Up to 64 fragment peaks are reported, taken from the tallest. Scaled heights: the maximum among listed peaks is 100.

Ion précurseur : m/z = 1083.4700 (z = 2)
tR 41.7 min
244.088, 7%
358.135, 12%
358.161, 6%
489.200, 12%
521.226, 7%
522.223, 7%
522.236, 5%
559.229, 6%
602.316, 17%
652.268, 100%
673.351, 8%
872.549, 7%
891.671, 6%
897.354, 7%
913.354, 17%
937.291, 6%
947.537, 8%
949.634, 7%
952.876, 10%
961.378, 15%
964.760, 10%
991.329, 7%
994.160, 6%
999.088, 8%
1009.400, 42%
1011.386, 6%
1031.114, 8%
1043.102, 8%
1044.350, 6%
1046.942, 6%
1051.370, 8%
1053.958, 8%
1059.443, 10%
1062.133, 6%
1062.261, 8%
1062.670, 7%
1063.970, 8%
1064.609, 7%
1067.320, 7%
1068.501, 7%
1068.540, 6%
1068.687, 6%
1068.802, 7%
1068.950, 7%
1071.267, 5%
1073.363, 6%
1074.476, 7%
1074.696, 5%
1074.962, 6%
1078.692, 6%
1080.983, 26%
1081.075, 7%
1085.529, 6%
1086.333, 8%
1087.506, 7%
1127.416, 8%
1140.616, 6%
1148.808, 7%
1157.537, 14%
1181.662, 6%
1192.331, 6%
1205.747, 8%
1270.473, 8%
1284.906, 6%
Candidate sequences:
1. MDELYPMEPEEEANGGEIL (confidence 0.90)
Backbone bonds with an ion: 5 of 18 | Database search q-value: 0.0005 | Source protein: Proenkephalin-A (Penk, P22005) | Organism: Mus musculus | Precursor neutral mass: 2164.925 Da | Stretches of unproven order: M1-L4, P6-E8, P9-E12, N14-L19
Assignments: 358.135: int. NGGE; 358.161: int. DEL; 489.200: b4; 521.226: int. DELY; 602.316: y6; 652.268: b5; 673.351: y7; 1009.400: b8; 1074.476: parent-H2O 2+; 1074.962: parent-NH3 2+; 1157.537: y11

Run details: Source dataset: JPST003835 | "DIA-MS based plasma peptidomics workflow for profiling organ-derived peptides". Organism(s): Mus musculus. The sample: material: cerebellum; extract: endogenous peptide extract. The workflow contained no protease digestion step. The instrument in this experiment was timsTOF HT.